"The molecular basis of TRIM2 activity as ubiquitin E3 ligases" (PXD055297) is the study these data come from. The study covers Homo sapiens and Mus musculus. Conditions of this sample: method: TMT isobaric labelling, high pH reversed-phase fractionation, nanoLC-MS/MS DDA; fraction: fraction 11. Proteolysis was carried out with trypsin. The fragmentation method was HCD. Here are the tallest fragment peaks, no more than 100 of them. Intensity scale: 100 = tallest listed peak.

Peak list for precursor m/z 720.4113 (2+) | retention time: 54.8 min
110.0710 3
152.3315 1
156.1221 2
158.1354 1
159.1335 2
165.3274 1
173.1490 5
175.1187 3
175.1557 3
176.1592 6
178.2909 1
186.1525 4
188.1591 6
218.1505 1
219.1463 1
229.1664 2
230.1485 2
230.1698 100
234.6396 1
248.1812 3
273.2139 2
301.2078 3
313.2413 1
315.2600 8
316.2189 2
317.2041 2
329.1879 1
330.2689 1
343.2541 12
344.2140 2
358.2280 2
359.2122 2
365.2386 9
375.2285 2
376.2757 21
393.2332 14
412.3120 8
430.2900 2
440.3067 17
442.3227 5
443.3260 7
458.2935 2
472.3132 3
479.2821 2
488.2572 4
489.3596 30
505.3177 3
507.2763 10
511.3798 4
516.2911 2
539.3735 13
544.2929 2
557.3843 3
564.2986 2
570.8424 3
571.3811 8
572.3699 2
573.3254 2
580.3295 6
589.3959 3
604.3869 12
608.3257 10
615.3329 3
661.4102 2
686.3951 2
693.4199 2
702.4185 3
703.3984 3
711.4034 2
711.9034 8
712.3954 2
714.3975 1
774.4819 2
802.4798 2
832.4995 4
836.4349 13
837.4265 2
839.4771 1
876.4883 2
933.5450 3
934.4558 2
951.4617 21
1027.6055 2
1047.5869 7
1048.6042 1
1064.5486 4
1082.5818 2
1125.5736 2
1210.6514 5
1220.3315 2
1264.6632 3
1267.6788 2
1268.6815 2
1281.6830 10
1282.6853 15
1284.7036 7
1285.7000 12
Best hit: [TMT6plex]-NYTDLDLK[TMT6plex]
ID confidence: 0.40
Close rivals: [TMT6plex]-NYTDDLLK[TMT6plex] (0.35)
Annotated peaks (top candidate): 230.1698 [cleaved tag], 316.2189 [a_1+], 344.2140 [b_1+], 376.2757 [y_1+], 479.2821 [a_2+], 489.3596 [y_2+], 507.2763 [b_2+], 580.3295 [a_3+], 604.3869 [y_3+], 608.3257 [b_3+], 711.4034 [parent-H2O++], 711.9034 [parent-NH3++], 832.4995 [y_5+], 836.4349 [b_5+], 933.5450 [y_6+], 951.4617 [b_6+], 1064.5486 [b_7+]